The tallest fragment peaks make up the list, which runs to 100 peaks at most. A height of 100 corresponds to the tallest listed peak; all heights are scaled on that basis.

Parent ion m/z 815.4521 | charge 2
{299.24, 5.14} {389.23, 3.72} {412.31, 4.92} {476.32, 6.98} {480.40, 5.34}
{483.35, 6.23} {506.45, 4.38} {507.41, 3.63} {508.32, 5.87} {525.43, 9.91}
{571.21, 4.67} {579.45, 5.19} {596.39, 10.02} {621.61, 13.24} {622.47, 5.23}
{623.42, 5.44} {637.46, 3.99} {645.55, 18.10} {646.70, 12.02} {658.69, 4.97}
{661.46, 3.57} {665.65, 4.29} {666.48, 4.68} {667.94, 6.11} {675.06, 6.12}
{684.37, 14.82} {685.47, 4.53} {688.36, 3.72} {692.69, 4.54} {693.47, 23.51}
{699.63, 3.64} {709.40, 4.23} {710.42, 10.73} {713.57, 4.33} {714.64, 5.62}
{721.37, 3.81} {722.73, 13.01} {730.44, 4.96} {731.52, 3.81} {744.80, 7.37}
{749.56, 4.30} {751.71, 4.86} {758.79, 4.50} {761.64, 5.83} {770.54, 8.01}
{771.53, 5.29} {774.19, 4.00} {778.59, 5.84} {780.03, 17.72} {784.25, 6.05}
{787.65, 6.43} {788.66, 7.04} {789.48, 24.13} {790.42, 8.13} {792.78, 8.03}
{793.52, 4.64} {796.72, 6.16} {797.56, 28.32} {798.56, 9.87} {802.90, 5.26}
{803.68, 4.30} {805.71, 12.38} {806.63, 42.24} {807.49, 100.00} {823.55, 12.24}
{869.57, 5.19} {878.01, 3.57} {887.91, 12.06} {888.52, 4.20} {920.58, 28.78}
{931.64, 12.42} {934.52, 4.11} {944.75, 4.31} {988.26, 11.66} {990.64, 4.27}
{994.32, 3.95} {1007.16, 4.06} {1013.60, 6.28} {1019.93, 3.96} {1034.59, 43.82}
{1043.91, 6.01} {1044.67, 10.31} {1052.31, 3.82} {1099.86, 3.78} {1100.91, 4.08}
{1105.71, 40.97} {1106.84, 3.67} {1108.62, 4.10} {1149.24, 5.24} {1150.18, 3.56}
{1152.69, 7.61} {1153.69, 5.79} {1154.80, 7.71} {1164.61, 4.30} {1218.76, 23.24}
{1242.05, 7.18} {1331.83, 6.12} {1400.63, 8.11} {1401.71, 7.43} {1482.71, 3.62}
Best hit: GQILLANLPSFSNQK
Confidence: 99%
Other contenders: none found
Modifications: none
Matched intensity: 47%
Backbone bonds with an ion: 9 of 14
Protein: Uncharacterized protein YtxK (ytxK, P37876)
Location: 298-312
Organism: Bacillus subtilis
Cleavage: one end was not made by the enzyme
Residues the ladder does not order: G1-I3, N7-L8, N13-K15
Matched peaks: b3 299.24; y3 389.23; b4 412.31; y4 476.32; b5-NH3 508.32; b5 525.43; b6-NH3 579.45; b6 596.39; y5 623.42; y12^2 666.48; b7-NH3 693.47; y6 710.42; y7-H2O 789.48; b8-H2O 805.71; prec-H2O^2 806.63; y7 807.49; b8 823.55; y8 or b9 920.58; b10-NH3 990.64; y9 1034.59; y10 1105.71; y10+i 1106.84; b11 1154.80; y11 1218.76; y12 1331.83

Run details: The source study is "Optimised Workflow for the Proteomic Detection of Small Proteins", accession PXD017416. Sampled organism(s): Bacillus subtilis subsp. subtilis str. 168. The sample: strain: 168 trp+; material: cells; extract: trypsin digest; method: LTQ Orbitrap Elite, CID. The digesting enzyme was trypsin. The fragmentation method was CID. Expect fragment mass errors of up to 0.5 m/z.